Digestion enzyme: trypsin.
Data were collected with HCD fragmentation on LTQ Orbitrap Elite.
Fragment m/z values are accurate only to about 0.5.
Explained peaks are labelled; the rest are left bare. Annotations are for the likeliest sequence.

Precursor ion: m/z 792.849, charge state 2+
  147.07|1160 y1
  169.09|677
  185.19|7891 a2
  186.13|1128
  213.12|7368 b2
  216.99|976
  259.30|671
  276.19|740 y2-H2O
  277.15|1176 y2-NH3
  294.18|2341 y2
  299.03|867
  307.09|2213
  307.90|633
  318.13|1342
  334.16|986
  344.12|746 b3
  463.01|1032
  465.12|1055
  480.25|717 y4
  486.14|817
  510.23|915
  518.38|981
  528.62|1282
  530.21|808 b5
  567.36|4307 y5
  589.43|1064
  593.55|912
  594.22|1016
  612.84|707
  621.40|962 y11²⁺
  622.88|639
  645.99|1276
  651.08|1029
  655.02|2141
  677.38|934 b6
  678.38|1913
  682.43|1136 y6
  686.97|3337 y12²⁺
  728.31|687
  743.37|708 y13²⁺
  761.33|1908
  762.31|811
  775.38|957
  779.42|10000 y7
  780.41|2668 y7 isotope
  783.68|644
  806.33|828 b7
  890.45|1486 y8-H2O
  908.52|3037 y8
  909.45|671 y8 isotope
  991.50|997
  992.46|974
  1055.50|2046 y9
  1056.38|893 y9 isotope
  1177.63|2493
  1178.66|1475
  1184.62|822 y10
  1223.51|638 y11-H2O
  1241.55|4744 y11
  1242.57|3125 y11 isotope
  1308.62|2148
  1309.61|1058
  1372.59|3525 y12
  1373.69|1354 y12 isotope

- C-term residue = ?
  Lysine, symbol K.

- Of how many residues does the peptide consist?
  Peptide length = 14 residues.

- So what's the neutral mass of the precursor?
  Computed: 1583.683 Da. Method: (m/z − 1.00728) × 2.

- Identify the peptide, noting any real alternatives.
  1. VLMGEM(ox)EPDSGEFK, probability 99%

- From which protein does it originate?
  ABC transporter related (Ccel_1367, B8I1C3, Ruminiclostridium cellulolyticum), residues 364 to 377.